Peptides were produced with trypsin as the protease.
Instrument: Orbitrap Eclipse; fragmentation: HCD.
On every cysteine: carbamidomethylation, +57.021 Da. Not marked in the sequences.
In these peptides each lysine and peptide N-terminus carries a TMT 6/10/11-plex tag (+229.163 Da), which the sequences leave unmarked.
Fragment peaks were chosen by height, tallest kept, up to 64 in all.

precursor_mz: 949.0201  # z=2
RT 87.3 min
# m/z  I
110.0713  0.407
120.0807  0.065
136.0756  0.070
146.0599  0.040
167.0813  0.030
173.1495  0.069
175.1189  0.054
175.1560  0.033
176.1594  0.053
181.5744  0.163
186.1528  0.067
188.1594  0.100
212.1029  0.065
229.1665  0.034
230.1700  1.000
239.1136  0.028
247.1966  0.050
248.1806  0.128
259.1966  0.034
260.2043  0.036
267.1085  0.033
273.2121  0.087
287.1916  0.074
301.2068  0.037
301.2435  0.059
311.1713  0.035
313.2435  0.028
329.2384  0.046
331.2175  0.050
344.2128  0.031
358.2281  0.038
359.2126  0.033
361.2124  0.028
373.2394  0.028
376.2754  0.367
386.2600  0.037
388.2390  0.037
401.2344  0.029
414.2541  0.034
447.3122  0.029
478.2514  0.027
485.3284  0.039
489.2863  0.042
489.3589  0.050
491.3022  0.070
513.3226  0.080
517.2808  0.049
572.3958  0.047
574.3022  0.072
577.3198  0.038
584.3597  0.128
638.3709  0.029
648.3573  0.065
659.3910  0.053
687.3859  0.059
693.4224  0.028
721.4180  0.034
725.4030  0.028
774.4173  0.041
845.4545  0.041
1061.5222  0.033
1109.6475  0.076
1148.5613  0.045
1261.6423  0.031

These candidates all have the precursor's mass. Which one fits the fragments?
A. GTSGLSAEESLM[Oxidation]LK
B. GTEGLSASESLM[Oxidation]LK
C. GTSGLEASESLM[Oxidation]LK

B

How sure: confident
Peaks accounted for: 230.1700: intact tag; 376.2754: y1; 287.1916: b1; 574.3022: b4; 687.3859: b5; 659.3910: a5; 489.3589: y2; 517.2808: b3; 572.3958: y3-CH4SO; 1148.5613: b10; 489.2863: a3; 845.4545: b7; 774.4173: b6; 388.2390: b2; 259.1966: a1; 1061.5222: b9; 1261.6423: b11